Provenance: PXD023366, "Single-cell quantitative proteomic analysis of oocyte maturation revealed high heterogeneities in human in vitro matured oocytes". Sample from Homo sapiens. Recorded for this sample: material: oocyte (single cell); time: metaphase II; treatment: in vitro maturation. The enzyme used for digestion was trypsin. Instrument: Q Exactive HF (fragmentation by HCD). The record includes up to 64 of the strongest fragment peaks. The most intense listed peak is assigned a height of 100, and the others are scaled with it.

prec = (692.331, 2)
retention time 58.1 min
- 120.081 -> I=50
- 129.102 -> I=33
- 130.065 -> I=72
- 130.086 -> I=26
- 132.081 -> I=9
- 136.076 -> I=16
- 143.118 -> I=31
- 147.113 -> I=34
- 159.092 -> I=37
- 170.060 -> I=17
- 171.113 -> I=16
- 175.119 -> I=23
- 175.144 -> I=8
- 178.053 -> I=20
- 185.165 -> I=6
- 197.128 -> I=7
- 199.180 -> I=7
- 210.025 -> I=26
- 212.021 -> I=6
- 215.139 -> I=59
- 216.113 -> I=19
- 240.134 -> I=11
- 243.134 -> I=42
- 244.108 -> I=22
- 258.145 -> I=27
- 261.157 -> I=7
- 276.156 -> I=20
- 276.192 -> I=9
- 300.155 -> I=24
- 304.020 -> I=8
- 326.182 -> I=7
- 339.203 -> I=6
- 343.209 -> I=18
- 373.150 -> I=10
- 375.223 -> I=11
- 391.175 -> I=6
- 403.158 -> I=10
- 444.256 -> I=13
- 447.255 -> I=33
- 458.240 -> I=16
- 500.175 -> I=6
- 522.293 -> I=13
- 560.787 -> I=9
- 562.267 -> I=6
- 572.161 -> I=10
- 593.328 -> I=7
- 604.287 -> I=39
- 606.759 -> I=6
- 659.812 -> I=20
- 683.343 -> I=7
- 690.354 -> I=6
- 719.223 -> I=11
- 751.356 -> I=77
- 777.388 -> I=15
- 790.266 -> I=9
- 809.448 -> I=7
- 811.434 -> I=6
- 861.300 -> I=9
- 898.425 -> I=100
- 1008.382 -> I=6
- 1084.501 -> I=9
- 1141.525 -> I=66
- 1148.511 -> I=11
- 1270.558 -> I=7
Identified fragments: 120.081 imm F; 159.092 imm W; 175.119 y1; 215.139 a2; 216.113 internal GW-CO; 243.134 b2; 244.108 internal GW; 300.155 b3; 326.182 y3-NH3; 343.209 y3; 373.150 internal EGW; 391.175 internal GWF; 444.256 y4; 604.287 y5; 751.356 y6; 898.425 y7; 1084.501 y8; 1141.525 y9; 1270.558 y10
Proposed sequence: LEGWFFC[Carbamidomethyl]TPAR
Conf.: 0.99
Calculated mass: 1382.6441 Da
Explained intensity: 49%
Backbone bonds with an ion: 9 of 10
Taxon: Homo sapiens
Observed mass: 1382.647 Da
Order taken from the database: P9-A10